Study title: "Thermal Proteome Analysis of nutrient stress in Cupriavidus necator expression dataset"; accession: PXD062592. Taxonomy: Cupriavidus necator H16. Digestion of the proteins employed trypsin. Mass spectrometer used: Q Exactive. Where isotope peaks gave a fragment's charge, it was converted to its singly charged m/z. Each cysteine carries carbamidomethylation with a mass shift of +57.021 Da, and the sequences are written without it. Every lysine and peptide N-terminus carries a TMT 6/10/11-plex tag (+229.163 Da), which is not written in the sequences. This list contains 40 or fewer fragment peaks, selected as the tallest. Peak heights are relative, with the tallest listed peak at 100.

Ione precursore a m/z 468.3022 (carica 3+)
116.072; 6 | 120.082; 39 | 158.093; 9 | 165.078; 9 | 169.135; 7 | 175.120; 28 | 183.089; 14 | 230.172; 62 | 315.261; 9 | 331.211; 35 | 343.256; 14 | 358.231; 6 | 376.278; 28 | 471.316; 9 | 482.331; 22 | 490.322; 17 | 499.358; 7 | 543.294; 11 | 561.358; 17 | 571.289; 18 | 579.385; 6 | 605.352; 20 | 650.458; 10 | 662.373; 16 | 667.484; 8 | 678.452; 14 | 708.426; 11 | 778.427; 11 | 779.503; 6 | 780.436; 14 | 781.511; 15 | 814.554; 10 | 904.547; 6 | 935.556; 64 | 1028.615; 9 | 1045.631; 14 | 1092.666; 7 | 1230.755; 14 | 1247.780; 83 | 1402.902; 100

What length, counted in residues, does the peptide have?
Peptide length = 8 residues.

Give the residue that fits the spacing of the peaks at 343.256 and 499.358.
Gap 156.102: arginine (R), residue mass 156.101.

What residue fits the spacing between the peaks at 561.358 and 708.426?
The peaks are 147.068 apart, matching phenylalanine (F) with residue mass 147.068.

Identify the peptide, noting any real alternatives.
LRPVFANK
Estimated confidence: near certain, 99%

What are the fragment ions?
120.082 immonium F
230.172 intact tag
315.261 a1
343.256 b1
376.278 y1
482.331 b2-NH3
490.322 y2
499.358 b2
561.358 y3
579.385 b3-NH3
678.452 b4-NH3
708.426 y4
904.547 y6
1402.902 precursor

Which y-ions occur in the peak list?
y1, y2, y3, y4 and y6.

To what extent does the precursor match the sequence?
From the calculated m/z, 468.3027, an error of -1.0 ppm follows.